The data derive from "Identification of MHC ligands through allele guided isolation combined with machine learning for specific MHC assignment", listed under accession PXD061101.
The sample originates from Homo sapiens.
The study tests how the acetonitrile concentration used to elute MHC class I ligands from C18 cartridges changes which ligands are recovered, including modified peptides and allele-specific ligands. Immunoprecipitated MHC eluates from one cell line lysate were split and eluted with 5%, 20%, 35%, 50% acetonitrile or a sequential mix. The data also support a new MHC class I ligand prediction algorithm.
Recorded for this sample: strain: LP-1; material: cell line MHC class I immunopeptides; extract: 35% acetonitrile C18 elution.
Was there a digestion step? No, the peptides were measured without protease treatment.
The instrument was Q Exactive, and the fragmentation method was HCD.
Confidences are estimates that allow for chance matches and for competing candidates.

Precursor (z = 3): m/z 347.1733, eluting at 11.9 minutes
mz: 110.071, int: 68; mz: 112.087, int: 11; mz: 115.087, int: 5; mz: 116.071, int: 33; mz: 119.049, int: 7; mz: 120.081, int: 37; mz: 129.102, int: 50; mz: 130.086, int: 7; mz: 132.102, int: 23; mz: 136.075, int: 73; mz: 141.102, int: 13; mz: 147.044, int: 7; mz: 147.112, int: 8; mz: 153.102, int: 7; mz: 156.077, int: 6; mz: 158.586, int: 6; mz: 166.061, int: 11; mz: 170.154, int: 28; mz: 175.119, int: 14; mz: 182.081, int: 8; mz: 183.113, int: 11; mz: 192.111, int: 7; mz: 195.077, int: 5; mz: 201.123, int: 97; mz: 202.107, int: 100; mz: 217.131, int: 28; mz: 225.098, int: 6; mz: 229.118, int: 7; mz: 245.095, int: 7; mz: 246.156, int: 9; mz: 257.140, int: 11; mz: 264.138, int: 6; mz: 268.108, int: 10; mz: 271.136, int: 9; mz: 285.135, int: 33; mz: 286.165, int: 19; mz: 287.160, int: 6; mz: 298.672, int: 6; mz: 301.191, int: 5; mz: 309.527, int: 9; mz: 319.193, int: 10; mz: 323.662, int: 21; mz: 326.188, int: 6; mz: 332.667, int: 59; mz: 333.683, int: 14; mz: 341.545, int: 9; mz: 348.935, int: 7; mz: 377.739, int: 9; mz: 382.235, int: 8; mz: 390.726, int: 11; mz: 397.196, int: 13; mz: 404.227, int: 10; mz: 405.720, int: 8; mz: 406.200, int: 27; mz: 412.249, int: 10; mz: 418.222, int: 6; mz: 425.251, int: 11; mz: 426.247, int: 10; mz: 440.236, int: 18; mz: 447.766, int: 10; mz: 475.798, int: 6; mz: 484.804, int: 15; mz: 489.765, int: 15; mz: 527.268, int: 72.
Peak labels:
175.119 y_1 +R
246.156 y_2 +A
192.111 y_3^2+ +H
440.236 y_4 +G
527.268 y_5 +S
264.138 y_5^2+
332.667 y_6^2+ +H
406.200 y_7^2+ +F
271.136 y_7^3+
229.118 b_2 +DL
323.662 y_6-H2O^2+
397.196 y_7-H2O^2+
201.123 a_2
110.071 imm H
112.087 imm R-NH3
120.081 imm F
Peptide call: DLFHSGHAR (very strong)
Modified residues: none | Elemental formula: C45H66N16O13 | Precursor error: -1.4 ppm | Neutral mass: 1038.498 Da